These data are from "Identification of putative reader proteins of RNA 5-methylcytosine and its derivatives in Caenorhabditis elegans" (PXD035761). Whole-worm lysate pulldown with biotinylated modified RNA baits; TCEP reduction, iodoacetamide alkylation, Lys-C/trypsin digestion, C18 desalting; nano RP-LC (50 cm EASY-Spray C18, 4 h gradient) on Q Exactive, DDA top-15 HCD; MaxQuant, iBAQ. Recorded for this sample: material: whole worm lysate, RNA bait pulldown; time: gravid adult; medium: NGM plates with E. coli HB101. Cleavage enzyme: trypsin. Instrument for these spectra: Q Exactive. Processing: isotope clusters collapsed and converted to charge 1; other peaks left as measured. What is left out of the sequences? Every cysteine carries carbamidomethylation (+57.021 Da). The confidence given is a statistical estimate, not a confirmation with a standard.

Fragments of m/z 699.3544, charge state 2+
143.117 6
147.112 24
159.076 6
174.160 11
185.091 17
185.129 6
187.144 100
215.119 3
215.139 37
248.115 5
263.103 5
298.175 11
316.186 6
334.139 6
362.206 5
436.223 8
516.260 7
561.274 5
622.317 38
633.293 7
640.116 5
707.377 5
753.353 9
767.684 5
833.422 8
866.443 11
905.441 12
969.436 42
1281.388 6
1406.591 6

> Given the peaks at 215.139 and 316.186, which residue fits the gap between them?
A gap of 101.047 fits threonine (T), residue mass 101.048.

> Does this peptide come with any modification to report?
Affirmative: oxidation on M5.

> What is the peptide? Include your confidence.
TLTIM[Oxidation]DTGIGMTK
Probability: 95%

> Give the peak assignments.
a2 = 187.144; y9 = 969.436; b2 = 215.139; y1 = 147.112; y9-CH4SO = 905.441; b3-H2O = 298.175; y4 = 436.223; b3 = 316.186; TG internal = 159.076; y7 = 707.377

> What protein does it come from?
Heat shock protein 90 (hsp-90, Q18688), residues 76 to 88.

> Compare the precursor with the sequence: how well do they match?
Computed m/z 699.3544, giving 0.0 ppm error.

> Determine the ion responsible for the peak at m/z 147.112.
m/z 147.112 is y1: the last residue (K), charge 1+.